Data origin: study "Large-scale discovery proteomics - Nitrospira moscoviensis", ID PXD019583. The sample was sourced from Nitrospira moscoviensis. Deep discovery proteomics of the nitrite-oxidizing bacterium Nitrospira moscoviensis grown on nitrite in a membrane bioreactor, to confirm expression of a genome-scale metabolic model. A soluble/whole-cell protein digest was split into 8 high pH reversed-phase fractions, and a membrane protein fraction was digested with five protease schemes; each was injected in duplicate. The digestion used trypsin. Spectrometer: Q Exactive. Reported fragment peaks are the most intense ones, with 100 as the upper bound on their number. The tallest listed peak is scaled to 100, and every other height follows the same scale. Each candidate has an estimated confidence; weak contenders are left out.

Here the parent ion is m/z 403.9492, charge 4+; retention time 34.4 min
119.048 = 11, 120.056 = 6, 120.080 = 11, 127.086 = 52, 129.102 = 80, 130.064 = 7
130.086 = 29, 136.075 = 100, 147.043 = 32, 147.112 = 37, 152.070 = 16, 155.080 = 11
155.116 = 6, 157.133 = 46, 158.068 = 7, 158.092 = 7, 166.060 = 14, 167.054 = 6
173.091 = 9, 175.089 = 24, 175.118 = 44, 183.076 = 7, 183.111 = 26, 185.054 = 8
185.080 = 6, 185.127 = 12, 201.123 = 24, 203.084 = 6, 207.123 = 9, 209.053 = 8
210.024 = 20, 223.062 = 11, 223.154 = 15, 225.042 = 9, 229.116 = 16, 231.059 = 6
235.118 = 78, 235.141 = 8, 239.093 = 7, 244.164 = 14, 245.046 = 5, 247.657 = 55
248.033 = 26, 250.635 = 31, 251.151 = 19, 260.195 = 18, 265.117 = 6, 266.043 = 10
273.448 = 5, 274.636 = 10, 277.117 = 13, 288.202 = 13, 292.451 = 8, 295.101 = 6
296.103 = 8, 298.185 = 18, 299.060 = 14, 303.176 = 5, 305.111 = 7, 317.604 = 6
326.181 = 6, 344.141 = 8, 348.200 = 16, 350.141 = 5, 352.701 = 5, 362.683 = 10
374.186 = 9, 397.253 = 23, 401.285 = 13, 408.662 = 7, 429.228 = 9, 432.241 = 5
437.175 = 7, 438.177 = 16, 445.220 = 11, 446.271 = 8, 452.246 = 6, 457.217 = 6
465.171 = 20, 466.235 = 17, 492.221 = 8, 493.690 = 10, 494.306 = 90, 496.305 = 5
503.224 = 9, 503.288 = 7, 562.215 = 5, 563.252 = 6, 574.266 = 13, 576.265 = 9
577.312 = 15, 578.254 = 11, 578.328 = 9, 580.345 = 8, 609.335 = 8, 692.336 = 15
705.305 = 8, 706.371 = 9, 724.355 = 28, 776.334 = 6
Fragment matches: 147.112 y1 | 260.195 y2 | 397.253 y3 | 494.306 y4 | 247.657 y4²⁺ | 609.335 y5 | 724.355 y6 | 362.683 y6²⁺ | 203.084 b2 | 445.220 b5 | 576.265 b6 | 705.305 b7 | 776.334 b8 | 129.102 y1-H2O | 130.086 y1-NH3 | 175.089 a2 | 344.141 internal LDD | 348.200 internal PHI | 350.141 internal DPH | 374.186 internal MKGG | 465.171 internal DDPH
Call: AMKGGMEALDDPHIK - firm, 99%
Modifications: none
Elemental formula: C68H113N19O22S2
Monoisotopic mass: 1611.7749 Da
Precursor error: -4.5 ppm
Share of listed intensity explained: 31%
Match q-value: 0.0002
Source protein: ATP citrate lyase, alpha subunit (aclA, A0A0K2G940)
Residues: 91-105
Neutral mass: 1611.768 Da
Order taken from the database: A1-M2, K3-G5